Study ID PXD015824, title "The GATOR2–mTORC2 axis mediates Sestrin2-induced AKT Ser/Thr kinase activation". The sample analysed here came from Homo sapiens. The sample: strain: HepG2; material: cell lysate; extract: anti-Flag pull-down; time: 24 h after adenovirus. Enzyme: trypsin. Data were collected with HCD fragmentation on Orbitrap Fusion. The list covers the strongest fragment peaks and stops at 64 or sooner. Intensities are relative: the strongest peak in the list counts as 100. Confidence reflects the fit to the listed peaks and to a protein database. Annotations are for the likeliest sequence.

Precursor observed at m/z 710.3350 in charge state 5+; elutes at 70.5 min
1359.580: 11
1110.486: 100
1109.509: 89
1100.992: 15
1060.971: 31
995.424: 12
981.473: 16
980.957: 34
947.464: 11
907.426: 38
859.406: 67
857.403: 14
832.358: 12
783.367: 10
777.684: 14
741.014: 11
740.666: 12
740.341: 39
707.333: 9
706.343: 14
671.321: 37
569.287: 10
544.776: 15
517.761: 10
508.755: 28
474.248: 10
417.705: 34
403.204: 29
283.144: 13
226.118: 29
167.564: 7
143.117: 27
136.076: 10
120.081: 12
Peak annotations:
mz,ion
403.204,y3 +NNR
859.406,y7
671.321,y11^2
783.367,y13^2 +SH
907.426,y15^2 +TF
980.957,y16^2 +F
1060.971,y17^2 +C(+57.02)
1109.509,y18^2 +P
569.287,b4
706.343,b5 +H
417.705,b6^2 +Q
474.248,b7^2 +L
517.761,b8^2 +S
1100.992,y18-NH3^2
508.755,b8-H2O^2
544.776,b9-NH3^2
143.117,a1
226.118,internal PQ
120.081,imm. F
Rank 1: (+57.02)-LHNFHQLSAPQPC(+57.02)FTFSHPNRDPMIDNNR (confidence 35%)
Observed mass: 3546.639 Da